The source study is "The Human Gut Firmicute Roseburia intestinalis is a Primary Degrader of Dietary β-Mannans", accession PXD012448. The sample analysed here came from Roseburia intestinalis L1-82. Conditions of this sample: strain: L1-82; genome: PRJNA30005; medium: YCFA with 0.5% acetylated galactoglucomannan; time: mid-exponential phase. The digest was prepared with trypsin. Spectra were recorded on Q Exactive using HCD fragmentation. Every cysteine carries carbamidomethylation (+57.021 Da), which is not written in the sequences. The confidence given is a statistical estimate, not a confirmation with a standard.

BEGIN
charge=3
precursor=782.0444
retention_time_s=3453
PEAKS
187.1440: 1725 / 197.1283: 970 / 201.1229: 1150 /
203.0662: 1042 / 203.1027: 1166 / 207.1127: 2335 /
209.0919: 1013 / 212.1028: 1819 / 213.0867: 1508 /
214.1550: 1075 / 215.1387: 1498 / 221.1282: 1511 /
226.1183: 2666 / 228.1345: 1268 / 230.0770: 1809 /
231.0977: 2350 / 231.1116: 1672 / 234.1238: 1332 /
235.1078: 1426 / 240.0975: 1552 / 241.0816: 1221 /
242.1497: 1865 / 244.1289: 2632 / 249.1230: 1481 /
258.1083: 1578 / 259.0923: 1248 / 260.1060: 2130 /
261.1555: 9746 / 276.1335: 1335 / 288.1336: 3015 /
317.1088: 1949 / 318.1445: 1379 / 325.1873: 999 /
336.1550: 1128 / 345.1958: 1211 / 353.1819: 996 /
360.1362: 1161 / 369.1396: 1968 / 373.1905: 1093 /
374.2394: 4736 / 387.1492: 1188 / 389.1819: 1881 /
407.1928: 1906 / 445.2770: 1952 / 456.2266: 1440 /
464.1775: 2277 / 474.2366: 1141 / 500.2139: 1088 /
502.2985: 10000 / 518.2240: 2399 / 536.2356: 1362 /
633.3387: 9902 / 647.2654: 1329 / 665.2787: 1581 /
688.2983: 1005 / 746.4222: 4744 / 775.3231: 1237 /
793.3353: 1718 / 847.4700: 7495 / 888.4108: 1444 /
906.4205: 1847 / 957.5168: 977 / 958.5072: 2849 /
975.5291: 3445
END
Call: ASFTEEQLSDNFQTLMGAINK
Conf.: 99%
Also possible: n/a
Molecular formula: C101H158N26O36S
Precursor error: +2.6 ppm
Cleavages seen: 13 of 20
From protein: Large ribosomal subunit protein uL1 (rplA, C7G6S5)
Residues: 178-198
Species: Roseburia intestinalis
Residues whose order the peaks leave open: A1-T4, S9-F12, N20-K21
Assigned peaks:
| m/z | ion |
|---|---|
| 187.1440 | TL-CO internal |
| 197.1283 | TL-H2O internal |
| 201.1229 | LS internal |
| 203.0662 | SD internal |
| 203.1027 | TE-CO internal |
| 207.1127 | SF-CO internal |
| 213.0867 | TE-H2O internal |
| 214.1550 | QL-CO internal |
| 215.1387 | TL internal |
| 221.1282 | FT-CO internal |
| 228.1345 | IN internal |
| 230.0770 | DN internal |
| 231.0977 | TE internal |
| 231.1116 | FT-H2O internal |
| 235.1078 | SF internal |
| 240.0975 | EQ-H2O internal |
| 241.0816 | EE-H2O internal |
| 242.1497 | QL internal |
| 244.1289 | y2-NH3+ |
| 249.1230 | FT internal |
| 258.1083 | EQ internal |
| 259.0923 | EE internal |
| 260.1060 | MGA internal |
| 261.1555 | y2+ |
| 276.1335 | FQ internal |
| 288.1336 | b3-H2O+ |
| 317.1088 | SDN internal |
| 318.1445 | SFT-H2O internal |
| 336.1550 | SFT internal |
| 369.1396 | EEQ-H2O internal |
| 373.1905 | LMGA internal |
| 374.2394 | y3+ |
| 387.1492 | EEQ internal |
| 389.1819 | b4-H2O+ |
| 407.1928 | b4+ |
| 445.2770 | y4+ |
| 464.1775 | SDNF internal |
| 474.2366 | QTLM internal |
| 502.2985 | y5+ |
| 518.2240 | b5-H2O+ |
| 536.2356 | b5+ |
| 633.3387 | y6+ |
| 647.2654 | b6-H2O+ |
| 665.2787 | b6+ |
| 746.4222 | y7+ |
| 775.3231 | b7-H2O+ |
| 793.3353 | b7+ |
| 847.4700 | y8+ |
| 888.4108 | b8-H2O+ |
| 906.4205 | b8+ |
| 957.5168 | y9-H2O+ |
| 958.5072 | y9-NH3+ |
| 975.5291 | y9+ |